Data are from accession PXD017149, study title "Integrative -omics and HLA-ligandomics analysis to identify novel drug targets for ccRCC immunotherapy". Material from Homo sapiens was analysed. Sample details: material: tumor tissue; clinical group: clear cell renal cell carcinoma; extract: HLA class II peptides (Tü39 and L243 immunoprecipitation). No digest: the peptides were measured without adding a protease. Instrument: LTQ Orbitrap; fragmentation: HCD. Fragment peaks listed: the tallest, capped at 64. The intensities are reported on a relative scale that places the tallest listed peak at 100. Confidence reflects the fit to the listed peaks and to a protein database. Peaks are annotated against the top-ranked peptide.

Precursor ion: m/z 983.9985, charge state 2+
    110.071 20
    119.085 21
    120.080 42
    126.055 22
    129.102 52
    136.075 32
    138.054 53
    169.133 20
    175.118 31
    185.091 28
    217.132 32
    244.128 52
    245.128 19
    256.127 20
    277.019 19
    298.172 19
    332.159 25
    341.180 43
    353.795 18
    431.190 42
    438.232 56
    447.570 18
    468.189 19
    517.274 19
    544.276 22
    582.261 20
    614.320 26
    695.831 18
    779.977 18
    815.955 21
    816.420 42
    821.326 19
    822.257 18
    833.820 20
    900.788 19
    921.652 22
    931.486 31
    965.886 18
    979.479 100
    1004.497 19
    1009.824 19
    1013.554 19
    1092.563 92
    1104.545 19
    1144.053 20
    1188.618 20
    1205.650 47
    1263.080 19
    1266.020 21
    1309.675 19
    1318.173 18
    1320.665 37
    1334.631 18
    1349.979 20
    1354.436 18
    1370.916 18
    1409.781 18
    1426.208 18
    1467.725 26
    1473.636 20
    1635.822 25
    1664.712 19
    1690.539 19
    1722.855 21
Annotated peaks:
y1 +R	175.118
y4 +QVD	517.274
y5 +P	614.320
y7 +TT	816.420
y8 +Y	979.479
y9 +I	1092.563
y10 +I	1205.650
y11 +D	1320.665
y12 +F	1467.725
y14 +PA	1635.822
y15 +S	1722.855
b2 +FP	245.128
b3 +S	332.159
y10-NH3	1188.618
a2	217.132
SPA internal	256.127
PAFD internal	431.190
PAFDI internal	544.276
F immonium	120.080
Y immonium	136.075
Plausible peptides:
1) FPSPAFDIIYTTPQVDR [99%]
PTMs: none | Calculated mass: 1965.9836 Da | From protein: Phosphatidylinositol 4-phosphate 3-kinase C2 domain-containing subunit alpha (PIK3C2A, O00443) | Protein positions: 840-856 | Precursor neutral mass: 1965.982 Da | Stretches of unproven order: F1-P2, P4-A5, Q14-D16